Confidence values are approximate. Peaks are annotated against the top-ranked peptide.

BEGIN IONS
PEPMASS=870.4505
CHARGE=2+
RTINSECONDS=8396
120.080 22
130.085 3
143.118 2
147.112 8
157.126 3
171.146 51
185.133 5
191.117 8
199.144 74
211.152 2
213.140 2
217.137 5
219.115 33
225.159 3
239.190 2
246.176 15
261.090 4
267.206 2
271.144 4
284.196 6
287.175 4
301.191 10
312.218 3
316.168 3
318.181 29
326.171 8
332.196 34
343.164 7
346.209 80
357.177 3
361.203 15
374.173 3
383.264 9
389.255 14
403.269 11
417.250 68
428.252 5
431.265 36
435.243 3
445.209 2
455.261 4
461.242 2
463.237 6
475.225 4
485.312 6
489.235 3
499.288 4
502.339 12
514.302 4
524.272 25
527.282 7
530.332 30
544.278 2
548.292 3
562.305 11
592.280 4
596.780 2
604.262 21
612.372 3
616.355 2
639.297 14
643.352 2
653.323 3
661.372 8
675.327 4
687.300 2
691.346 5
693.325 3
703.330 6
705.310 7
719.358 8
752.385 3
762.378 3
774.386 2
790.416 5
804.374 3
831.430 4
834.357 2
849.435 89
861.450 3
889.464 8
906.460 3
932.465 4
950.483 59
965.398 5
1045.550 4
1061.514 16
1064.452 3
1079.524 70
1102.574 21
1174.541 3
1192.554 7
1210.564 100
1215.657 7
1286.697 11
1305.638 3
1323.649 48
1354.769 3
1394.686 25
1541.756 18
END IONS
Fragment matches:
Imm-F: 120.080
y1-NH3: 130.085
y1: 147.112
a2: 171.146
int. FA-CO: 191.117
b2: 199.144
int. FA: 219.115
int. ME: 261.090
int. ALM: 316.168
int. VFA: 318.181
int. PLD: 326.171
int. FAL: 332.196
b3: 346.209
y3: 361.203
int. LME: 374.173
a4: 389.255
b4: 417.250
int. VFAL: 431.265
int. ALME: 445.209
int. FALM: 463.237
int. LMET: 475.225
int. PLDY: 489.235
a5: 502.339
y4: 524.272
b5: 530.332
y10-H2O 2+: 596.780
int. PLDYD: 604.262
y5: 639.297
y11-H2O 2+: 653.323
b6: 661.372
int. PLDYDV: 703.330
y6: 752.385
y13-H2O 2+: 762.378
b7: 790.416
y7-H2O: 831.430
y7: 849.435
prec-H2O 2+: 861.450
y8-H2O: 932.465
y8: 950.483
y9-H2O: 1061.514
y9: 1079.524
y10-H2O: 1192.554
y10: 1210.564
y11-H2O: 1305.638
y11: 1323.649
y12: 1394.686
y13: 1541.756
Sequence: VVFALMETPLDYDVK - confident, 99%
Modified residues: none
Elemental formula: C81H126N16O24S
From protein: Annexin (HPBE_LOCUS2782, A0A183F9D9)
Protein positions: 77-91
Observed mass: 1738.886 Da

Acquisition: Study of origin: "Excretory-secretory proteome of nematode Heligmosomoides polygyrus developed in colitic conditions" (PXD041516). This one is from Heligmosomoides polygyrus bakeri. Sample conditions: material: excretory-secretory products; time: L4 stage (6 days post infection). Enzyme: trypsin. The instrument was LTQ Orbitrap Elite.